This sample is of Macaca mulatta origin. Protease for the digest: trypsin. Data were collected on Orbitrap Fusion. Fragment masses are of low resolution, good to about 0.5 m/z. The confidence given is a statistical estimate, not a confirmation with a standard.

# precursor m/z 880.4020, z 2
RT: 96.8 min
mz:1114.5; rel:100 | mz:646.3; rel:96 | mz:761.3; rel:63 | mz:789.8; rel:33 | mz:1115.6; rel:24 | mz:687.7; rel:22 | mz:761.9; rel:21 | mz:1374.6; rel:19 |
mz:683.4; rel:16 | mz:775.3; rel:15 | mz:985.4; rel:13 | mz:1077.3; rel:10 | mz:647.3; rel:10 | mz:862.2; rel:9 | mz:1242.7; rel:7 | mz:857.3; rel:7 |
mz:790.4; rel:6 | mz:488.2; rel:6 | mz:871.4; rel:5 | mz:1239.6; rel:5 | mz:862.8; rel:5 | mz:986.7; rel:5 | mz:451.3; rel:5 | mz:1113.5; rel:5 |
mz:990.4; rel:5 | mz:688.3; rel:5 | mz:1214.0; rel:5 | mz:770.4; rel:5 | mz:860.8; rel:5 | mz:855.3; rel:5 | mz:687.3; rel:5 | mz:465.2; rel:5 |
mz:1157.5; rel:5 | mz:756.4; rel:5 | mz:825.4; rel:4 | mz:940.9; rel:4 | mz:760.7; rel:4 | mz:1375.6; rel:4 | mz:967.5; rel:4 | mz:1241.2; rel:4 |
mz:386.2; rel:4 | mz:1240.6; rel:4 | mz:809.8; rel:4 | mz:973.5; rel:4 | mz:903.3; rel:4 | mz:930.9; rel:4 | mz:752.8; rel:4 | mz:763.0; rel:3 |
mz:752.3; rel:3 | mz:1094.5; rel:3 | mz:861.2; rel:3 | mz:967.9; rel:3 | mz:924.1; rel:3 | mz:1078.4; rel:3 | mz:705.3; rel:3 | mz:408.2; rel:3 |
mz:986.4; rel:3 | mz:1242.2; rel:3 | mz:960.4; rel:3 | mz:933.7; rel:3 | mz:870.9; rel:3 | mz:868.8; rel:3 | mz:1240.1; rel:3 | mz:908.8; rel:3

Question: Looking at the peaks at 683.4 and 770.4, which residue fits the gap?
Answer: The step is 87.0; serine (S) has residue mass 87.0 and matches it.

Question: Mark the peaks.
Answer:
386.2  y3
465.2  b1
646.3  y5
647.3  y5 isotope
683.4  b3
752.3  b4-H2O
770.4  b4
775.3  y6
871.4  parent-H2O^2+
903.3  y7
967.5  b6-H2O
985.4  b6
986.4  b6 isotope
990.4  y8
1077.3  y9
1078.4  y9 isotope
1114.5  b7
1115.6  b7 isotope
1374.6  b9
1375.6  b9 isotope

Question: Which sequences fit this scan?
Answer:
- [TMTpro]-C[Carbamidomethyl]AFSSQEPYFGY (very strong, 99%)

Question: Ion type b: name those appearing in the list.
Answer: b1, b3, b4, b6, b7 and b9.

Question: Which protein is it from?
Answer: Lactotransferrin (LTF, F7BYZ5), residues 200 to 211 (not unique: other genes encoding it, 1).

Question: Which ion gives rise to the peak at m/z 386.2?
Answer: The m/z 386.2 peak is y3, meaning the last 3 residues (FGY), charge 1+.

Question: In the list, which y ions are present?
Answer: y3, y5, y6, y7, y8 and y9.